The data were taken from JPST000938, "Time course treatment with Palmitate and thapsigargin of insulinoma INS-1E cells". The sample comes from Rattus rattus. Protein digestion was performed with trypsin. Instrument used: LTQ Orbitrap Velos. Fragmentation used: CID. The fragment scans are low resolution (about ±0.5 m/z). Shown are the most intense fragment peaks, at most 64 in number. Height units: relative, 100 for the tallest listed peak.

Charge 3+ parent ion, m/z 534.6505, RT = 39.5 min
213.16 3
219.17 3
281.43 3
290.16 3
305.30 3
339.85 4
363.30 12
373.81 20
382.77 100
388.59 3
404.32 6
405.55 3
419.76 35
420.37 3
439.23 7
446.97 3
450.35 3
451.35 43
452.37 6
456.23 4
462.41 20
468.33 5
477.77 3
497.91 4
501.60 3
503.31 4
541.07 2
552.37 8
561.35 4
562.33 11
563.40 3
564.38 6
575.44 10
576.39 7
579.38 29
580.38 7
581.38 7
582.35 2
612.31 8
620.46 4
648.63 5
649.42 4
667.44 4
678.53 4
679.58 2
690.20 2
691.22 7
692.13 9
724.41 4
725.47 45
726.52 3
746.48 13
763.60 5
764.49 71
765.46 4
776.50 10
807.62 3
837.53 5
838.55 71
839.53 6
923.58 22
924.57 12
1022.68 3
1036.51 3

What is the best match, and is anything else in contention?
[iTRAQ8plex]-FQVNMVQK[iTRAQ8plex]
ID confidence: high

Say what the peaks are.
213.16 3 unassigned
219.17 3 unassigned
281.43 3 unassigned
290.16 3 unassigned
305.30 3 unassigned
339.85 4 unassigned
363.30 12 unassigned
373.81 20 unassigned
382.77 100 unassigned
388.59 3 unassigned
404.32 6 unassigned
405.55 3 unassigned
419.76 35 unassigned
420.37 3 unassigned
439.23 7 unassigned
446.97 3 unassigned
450.35 3 unassigned
451.35 43 y1+
452.37 6 unassigned
456.23 4 unassigned
462.41 20 y5++
468.33 5 unassigned
477.77 3 unassigned
497.91 4 unassigned
501.60 3 unassigned
503.31 4 unassigned
541.07 2 unassigned
552.37 8 a2+
561.35 4 unassigned
562.33 11 b2-H2O+
563.40 3 unassigned
564.38 6 unassigned
575.44 10 unassigned
576.39 7 unassigned
579.38 29 y2+
580.38 7 unassigned
581.38 7 unassigned
582.35 2 unassigned
612.31 8 unassigned
620.46 4 unassigned
648.63 5 unassigned
649.42 4 unassigned
667.44 4 unassigned
678.53 4 y3+
679.58 2 unassigned
690.20 2 unassigned
691.22 7 unassigned
692.13 9 unassigned
724.41 4 unassigned
725.47 45 unassigned
726.52 3 unassigned
746.48 13 unassigned
763.60 5 unassigned
764.49 71 unassigned
765.46 4 unassigned
776.50 10 b4-NH3+
807.62 3 unassigned
837.53 5 unassigned
838.55 71 unassigned
839.53 6 unassigned
923.58 22 y5+
924.57 12 unassigned
1022.68 3 y6+
1036.51 3 unassigned

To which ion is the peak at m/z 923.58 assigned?
What appears at m/z 923.58 is y5+, namely the last 5 residues (NMVQK), charge 1+.

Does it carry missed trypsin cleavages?
None.